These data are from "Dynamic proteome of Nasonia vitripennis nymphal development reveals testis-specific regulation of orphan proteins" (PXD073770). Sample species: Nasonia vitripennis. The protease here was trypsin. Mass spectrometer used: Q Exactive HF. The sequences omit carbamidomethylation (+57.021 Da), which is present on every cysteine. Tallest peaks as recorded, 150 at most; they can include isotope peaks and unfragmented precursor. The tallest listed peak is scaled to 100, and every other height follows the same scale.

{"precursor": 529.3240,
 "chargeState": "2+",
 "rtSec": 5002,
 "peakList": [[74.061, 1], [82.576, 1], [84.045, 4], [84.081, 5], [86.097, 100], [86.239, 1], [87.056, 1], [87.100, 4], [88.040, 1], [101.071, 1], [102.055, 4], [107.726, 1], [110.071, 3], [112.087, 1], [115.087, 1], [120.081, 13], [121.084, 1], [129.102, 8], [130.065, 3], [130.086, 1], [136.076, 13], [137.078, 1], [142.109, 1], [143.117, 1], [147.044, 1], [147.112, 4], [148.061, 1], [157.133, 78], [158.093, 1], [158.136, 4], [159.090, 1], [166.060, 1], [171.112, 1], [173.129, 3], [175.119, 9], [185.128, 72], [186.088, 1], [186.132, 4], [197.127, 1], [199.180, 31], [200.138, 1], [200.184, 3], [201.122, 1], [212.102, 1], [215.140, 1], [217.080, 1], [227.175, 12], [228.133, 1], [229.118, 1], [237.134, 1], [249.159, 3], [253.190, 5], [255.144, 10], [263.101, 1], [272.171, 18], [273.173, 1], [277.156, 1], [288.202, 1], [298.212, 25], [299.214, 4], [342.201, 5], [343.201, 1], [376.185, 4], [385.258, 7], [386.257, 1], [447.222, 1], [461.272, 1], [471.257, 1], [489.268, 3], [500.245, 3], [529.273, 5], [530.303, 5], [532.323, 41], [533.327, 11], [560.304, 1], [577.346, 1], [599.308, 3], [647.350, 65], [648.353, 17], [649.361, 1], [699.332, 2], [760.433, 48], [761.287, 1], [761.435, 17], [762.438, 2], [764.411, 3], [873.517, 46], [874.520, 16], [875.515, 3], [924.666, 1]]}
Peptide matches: {"AILLDFIPR": "99%"}
PTMs: none
Molecular formula: C51H84N12O12
Theoretical neutral mass: 1056.6332 Da
Mass error: +0.3 ppm
Cleavages seen: 7 of 8
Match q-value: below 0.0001
Protein match: 15-hydroxyprostaglandin dehydrogenase [NAD(+)] (103315740, A0A7M7H8T2)
Protein's organism: Nasonia vitripennis
Residues whose order the peaks leave open: A1-I2
Peaks accounted for:
86.097: imm L/I
157.133: a(2)
185.128: b(2)
647.350: y(5)
760.433: y(6)
873.517: y(7)
532.323: y(4)
199.180: int(IL-CO)
298.212: b(3)
272.171: y(2)
648.353: y(5) isotope
761.435: y(6) isotope
874.520: y(7) isotope
120.081: imm F
227.175: int(IL)
533.327: y(4) isotope
255.144: y(2)-NH3
175.119: y(1)
385.258: y(3)
342.201: int(LLD)
186.132: b(2) isotope
87.100: imm L/I isotope
158.136: a(2) isotope
299.214: b(3) isotope
376.185: int(LDF)
489.268: int(LLDF)
200.184: int(IL-CO) isotope
762.438: y(6) 2nd isotope
229.118: int(LD)
112.087: imm R-NH3
201.122: int(LD-CO)
88.040: imm D
121.084: imm F isotope
649.361: y(5) 2nd isotope
273.173: y(2) isotope
158.093: y(1)-NH3
343.201: int(LLD) isotope
386.257: y(3) isotope
263.101: int(DF)